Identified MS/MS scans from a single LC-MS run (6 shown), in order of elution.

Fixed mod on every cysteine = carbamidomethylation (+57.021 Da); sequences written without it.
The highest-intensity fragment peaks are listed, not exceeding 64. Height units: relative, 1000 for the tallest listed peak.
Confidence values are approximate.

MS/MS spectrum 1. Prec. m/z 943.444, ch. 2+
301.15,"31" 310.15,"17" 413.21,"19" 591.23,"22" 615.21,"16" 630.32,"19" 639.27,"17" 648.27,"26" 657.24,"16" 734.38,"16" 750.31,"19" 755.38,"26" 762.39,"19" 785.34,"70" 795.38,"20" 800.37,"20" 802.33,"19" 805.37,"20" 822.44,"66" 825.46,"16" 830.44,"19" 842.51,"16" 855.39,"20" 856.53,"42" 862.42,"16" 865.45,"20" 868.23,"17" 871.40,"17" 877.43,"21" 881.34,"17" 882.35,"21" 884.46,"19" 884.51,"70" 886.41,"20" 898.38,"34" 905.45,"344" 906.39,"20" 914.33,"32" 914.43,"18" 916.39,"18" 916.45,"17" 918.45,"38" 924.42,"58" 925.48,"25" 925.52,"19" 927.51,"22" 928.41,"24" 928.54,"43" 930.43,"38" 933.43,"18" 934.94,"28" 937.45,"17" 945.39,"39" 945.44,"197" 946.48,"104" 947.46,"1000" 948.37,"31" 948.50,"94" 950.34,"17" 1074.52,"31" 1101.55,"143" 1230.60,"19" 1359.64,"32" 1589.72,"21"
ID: LQNGNEEPSSENVELAR [good]
Calculated mass: 1884.8813 Da; Bonds covered: 4 of 16
Interpreted peaks: b7+ (785.34), y7+ (830.44), p-NH3++ (934.94), y10+ (1101.55), y11+ (1230.60), y12+ (1359.64)

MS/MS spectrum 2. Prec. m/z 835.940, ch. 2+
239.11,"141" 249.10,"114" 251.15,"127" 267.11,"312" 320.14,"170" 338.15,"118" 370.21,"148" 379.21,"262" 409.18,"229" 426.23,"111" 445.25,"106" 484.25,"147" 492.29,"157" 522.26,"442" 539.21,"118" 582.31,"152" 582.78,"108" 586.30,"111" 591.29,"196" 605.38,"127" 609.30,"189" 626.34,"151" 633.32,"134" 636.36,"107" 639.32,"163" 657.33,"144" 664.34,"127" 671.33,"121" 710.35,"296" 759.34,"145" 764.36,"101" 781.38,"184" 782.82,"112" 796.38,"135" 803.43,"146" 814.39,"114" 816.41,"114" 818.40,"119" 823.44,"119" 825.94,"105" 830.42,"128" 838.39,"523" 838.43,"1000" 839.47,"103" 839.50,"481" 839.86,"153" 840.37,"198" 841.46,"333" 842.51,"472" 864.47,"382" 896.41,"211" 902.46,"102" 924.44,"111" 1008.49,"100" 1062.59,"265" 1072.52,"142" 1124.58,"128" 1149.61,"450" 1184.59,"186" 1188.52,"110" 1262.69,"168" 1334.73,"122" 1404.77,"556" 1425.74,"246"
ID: HEAALSPEFTTVQLK [good]
Calculated mass: 1669.8675 Da; Bonds covered: 5 of 14
Interpreted peaks: a2+ (239.11), b2-H2O+ (249.10), b2+ (267.11), b3-H2O+ (320.14), b3+ (338.15), b4+ (409.18), b5+ (522.26), b6-H2O+ (591.29), b6+ (609.30), b12-H2O++ (633.32), y9+ (1062.59), y10+ (1149.61), y11+ (1262.69), y13+ (1404.77)

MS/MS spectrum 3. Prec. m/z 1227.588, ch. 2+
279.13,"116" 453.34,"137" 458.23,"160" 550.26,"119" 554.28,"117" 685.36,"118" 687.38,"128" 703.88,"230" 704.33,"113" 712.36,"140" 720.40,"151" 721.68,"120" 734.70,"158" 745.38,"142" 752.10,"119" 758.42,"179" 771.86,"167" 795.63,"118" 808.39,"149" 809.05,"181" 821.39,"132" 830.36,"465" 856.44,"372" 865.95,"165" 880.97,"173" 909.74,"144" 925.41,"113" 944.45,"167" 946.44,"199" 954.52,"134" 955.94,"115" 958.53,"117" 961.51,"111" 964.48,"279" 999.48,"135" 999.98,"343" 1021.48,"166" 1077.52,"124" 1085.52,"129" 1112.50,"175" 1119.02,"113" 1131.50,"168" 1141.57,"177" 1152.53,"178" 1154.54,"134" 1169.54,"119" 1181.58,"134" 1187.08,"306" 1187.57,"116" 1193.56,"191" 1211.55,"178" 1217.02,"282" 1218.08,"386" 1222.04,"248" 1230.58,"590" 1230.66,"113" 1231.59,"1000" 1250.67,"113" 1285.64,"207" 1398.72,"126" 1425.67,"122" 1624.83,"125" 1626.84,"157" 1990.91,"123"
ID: VLDEPEM[Oxidation]PEISENVGYTAAFVK [good]
Calculated mass: 2453.1672 Da; Bonds covered: 7 of 21
Interpreted peaks: b5+ (554.28), b7+ (830.36), y8+ (856.44), y18++ (999.48), y20-H2O++ (1112.50), b10+ (1169.54), y11-NH3+ (1181.58), y12+ (1285.64), y13+ (1398.72), y15+ (1624.83), b18+ (1990.91)

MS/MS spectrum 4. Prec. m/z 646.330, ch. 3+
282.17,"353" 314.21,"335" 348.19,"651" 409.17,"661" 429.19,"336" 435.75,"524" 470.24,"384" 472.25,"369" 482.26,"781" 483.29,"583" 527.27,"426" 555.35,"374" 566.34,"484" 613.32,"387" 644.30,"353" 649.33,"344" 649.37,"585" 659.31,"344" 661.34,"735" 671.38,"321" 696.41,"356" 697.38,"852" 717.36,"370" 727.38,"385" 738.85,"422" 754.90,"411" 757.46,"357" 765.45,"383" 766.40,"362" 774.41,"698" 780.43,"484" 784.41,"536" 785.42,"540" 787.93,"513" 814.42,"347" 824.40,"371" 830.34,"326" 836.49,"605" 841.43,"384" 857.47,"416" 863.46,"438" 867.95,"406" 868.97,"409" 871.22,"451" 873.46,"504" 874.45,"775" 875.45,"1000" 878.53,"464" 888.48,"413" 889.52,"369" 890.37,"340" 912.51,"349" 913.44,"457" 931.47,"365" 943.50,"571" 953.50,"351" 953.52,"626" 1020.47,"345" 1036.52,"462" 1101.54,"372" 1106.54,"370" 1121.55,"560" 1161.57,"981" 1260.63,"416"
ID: YALLESVETFSGLGWHK [firm]
Calculated mass: 1935.9731 Da; Bonds covered: 8 of 16
Interpreted peaks: b3+ (348.19), y4+ (527.27), y6+ (697.38), y13++ (738.85), y7-H2O+ (766.40), y7+ (784.41), y7+ iso1 (785.42), y8+ (931.47), y10+ (1161.57), y11+ (1260.63)

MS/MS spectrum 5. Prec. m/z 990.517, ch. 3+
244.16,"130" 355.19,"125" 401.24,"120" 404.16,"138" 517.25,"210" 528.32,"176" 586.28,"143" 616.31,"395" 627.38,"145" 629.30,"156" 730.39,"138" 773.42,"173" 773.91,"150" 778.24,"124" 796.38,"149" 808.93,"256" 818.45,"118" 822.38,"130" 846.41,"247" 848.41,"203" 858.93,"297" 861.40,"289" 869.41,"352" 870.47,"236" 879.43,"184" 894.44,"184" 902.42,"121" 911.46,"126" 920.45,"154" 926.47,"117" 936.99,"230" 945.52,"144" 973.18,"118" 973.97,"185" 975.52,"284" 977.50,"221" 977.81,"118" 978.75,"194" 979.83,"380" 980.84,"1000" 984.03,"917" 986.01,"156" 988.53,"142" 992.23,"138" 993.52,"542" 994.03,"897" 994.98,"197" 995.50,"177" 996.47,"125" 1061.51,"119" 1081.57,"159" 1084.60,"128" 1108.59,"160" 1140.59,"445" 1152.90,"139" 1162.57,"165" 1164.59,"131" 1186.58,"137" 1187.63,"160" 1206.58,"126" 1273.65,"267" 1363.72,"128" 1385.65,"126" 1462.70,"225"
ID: NAM[Oxidation]ALVTEPLFASVANALGNVENVANVPK [good]
Calculated mass: 2968.5328 Da; Bonds covered: 9 of 28
Interpreted peaks: y2+ (244.16), b4+ (404.16), b5+ (517.25), y5+ (528.32), b6+ (616.31), y6+ (627.38), b8+ (846.41), y8+ (870.47), y11+ (1140.59), b11-NH3+ (1186.58)

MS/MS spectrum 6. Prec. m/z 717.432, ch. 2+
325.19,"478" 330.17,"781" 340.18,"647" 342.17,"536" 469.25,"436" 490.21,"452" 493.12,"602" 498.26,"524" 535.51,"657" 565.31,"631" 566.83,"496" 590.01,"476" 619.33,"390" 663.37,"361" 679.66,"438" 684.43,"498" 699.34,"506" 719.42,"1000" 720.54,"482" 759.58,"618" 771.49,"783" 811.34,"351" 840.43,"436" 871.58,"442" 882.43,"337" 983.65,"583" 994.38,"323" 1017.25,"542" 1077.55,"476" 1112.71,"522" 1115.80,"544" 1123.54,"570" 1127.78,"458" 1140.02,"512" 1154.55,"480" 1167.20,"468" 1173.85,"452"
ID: [Gln->pyro-Glu]-QIPELVTLSLLPK [good]
Calculated mass: 1432.8541 Da; Bonds covered: 3 of 12
Interpreted peaks: b6+ (663.37), y7+ (771.49), y9+ (983.65), y10+ (1112.71)

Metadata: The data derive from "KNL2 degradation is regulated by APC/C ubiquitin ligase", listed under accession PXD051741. Sample from Arabidopsis thaliana. Recorded for this sample: extract: IgG bead affinity purification, in-gel tryptic digest. The digesting enzyme was trypsin. Tandem mass spectra were obtained on maXis.